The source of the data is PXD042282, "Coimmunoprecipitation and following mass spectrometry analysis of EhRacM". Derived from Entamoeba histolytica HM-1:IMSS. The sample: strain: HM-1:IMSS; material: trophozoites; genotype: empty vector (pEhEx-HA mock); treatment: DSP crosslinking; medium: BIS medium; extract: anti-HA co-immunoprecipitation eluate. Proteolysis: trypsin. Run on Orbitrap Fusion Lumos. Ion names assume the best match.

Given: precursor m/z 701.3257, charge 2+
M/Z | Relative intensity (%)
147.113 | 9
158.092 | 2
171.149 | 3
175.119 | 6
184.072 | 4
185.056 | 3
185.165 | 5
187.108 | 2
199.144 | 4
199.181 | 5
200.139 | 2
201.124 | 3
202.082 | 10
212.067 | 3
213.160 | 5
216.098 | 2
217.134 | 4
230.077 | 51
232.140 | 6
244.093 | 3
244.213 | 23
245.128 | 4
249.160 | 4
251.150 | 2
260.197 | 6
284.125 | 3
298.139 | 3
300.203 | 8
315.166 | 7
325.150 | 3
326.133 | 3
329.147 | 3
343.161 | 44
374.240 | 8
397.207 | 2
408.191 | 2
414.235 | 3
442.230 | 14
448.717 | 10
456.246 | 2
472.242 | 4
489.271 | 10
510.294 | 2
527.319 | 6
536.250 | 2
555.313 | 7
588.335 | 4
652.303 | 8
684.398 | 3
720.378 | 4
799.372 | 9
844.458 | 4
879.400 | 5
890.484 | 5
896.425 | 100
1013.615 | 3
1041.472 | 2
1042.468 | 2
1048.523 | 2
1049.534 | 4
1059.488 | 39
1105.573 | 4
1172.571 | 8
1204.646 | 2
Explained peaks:
- 158.092: y1-NH3
- 175.119: y1
- 202.082: a2
- 212.067: b2-H2O
- 217.134: internal PF-CO
- 230.077: b2
- 232.140: y2
- 245.128: internal PF
- 315.166: a3
- 325.150: b3-H2O
- 326.133: b3-NH3
- 343.161: b3
- 408.191: internal YPF
- 448.717: y7++
- 536.250: internal PFYQ
- 652.303: y5
- 799.372: y6
- 879.400: y7-NH3
- 896.425: y7
- 1041.472: b8
- 1042.468: y8-NH3
- 1059.488: y8
- 1172.571: y9
ID: NDIYPFYQEGR - 99%
Monoisotopic mass: 1400.6361 Da
Precursor mass error: +0.5 ppm
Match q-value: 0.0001
Source protein: Zn-dependent peptidase, putative (EHI_124430, C4LZH9)
Protein positions: 129-139
Stretches of unproven order: N1-D2, Y7-Q8